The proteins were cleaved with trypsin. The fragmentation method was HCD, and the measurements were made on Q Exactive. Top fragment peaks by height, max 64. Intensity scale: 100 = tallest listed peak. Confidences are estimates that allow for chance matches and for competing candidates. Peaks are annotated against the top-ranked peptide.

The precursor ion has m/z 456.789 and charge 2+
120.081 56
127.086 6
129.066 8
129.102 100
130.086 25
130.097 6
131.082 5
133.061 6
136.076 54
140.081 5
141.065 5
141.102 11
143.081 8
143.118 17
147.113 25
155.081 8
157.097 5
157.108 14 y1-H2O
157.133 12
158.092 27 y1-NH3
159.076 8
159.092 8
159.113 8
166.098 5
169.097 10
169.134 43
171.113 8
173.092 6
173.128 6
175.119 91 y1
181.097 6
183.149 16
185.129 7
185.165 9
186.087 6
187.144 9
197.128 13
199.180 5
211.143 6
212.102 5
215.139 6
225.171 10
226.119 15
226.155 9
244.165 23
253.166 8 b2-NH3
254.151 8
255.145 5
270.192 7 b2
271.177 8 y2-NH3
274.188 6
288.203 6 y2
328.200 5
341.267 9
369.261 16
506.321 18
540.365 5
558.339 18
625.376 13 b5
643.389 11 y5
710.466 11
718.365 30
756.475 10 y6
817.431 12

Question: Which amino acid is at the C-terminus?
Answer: Arginine, i.e. R.

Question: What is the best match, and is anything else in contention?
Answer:
* RINQLIR, very likely

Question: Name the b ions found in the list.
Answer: b2 and b5.

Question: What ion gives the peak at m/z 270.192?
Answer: The peak at m/z 270.192 comes from b2, that is, the first 2 residues (RI), charge 1+.